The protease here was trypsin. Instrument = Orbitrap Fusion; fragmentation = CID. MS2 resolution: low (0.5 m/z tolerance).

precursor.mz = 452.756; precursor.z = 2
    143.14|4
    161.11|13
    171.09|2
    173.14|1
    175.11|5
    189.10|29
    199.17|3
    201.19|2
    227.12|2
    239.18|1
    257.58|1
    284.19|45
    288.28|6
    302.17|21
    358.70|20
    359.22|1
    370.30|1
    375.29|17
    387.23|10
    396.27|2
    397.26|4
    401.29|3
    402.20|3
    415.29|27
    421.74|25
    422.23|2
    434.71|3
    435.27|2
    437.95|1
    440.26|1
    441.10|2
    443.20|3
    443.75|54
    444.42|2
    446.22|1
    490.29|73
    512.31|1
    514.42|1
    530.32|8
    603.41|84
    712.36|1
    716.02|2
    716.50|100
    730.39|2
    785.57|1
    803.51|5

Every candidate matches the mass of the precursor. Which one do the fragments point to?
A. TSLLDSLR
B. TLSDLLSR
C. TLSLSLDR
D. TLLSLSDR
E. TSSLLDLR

A: TSLLDSLR. b and y ion matches: 14 for A, 8 for B, 8 for C, 6 for D and 8 for E.

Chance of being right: 0.99
Fragment ions:
- 175.11: y1
- 288.28: y2
- 375.29: y3
- 490.29: y4
- 603.41: y5
- 716.50: y6
- 358.70: y6 2+
- 803.51: y7
- 402.20: y7 2+
- 189.10: b2
- 302.17: b3
- 415.29: b4
- 530.32: b5
- 730.39: b7
- 171.09: b2-H2O
- 284.19: b3-H2O
- 397.26: b4-H2O
- 161.11: a2
- 387.23: a4
- 443.75: prec-H2O 2+